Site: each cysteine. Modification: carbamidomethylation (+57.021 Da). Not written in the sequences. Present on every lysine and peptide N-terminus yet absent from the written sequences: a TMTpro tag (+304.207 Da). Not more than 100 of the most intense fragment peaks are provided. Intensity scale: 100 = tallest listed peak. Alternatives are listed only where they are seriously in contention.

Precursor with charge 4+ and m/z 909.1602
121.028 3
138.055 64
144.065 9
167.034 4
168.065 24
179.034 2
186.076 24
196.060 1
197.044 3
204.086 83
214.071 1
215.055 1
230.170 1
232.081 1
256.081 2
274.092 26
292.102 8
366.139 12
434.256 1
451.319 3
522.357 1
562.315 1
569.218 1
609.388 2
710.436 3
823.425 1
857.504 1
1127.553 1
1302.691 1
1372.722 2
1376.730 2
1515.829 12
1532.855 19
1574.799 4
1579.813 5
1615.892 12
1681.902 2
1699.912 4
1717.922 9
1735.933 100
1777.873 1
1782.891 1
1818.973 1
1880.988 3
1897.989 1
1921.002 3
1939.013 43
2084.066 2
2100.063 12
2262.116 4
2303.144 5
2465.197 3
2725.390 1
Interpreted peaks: oxonium HexNAc fragment at 138.055; oxonium HexNAc fragment at 144.065; oxonium HexNAc-2H2O at 168.065; oxonium HexNAc-H2O at 186.076; oxonium HexNAc at 204.086; oxonium NeuAc-H2O at 274.092; oxonium NeuAc at 292.102; oxonium HexHexNAc at 366.139; b1+ at 434.256; y1+ at 451.319; y2+ at 522.357; b2+ at 562.315; y3+ at 609.388; y4+ at 710.436; b4+ at 823.425; y5+ at 857.504; Y0+ at 1532.855; Y1+ at 1735.933; Y2+ at 1939.013
Assignment: EQNFTSAK with an N-glycan of about 2101 Da, composition not settled
Confidence in the match: strong
Precursor neutral mass: 3632.612 Da

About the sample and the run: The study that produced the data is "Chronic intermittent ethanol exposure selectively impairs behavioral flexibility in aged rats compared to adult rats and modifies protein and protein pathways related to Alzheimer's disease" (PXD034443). The analysed material came from Rattus norvegicus. Experimental condition: material: hippocampus; time: young adult (8 weeks old at start); tmt mix: ethanol gavage and water gavage rats; fraction: 18. The proteins underwent trypsin digestion. The spectra were recorded on Q Exactive HF.